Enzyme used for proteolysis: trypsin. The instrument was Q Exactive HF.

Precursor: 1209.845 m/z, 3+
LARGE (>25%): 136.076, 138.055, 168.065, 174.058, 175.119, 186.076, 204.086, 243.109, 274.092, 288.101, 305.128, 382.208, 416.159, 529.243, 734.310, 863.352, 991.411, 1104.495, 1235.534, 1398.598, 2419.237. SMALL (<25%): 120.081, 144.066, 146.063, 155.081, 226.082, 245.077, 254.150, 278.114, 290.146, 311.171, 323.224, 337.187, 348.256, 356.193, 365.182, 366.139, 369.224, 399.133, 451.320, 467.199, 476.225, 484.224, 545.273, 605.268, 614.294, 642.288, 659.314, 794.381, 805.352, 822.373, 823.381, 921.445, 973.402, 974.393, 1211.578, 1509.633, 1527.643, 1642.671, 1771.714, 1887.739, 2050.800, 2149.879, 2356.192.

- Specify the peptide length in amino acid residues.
  The peptide has 28 residues.

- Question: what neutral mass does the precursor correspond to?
  Evaluating 3 × (m/z − 1.00728) gives 3626.513 Da.

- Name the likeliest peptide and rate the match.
  (ac)-MNQIEPGVQYNYVYDEDEYMIQEEEWDR
Assignment confidence: firm

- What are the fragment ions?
  b(3) = 416.16; int NQ = 243.11; y(7) = 991.41; y(9) = 1235.53; y(8) = 1104.50; y(1) = 175.12; y(6) = 863.35; int PGVQ = 382.21; b(1) = 174.06; b(4) = 529.24; y(10) = 1398.60; imm. Y = 136.08; y(5) = 734.31; b(2) = 288.10; y(11) = 1527.64; y(3) = 476.23; y(4) = 605.27; a(1) = 146.06; y(7)-NH3 = 974.39; int PGVQY = 545.27; y(12) = 1642.67; y(13) = 1771.71; int PGVQYN = 659.31; int PGV = 254.15; int PG = 155.08; y(7)-H2O = 973.40; b(3)-NH3 = 399.13; int DE = 245.08; int NQI = 356.19; int YN = 278.11; y(2) = 290.15; y(11)-H2O = 1509.63

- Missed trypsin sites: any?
  Count: 0.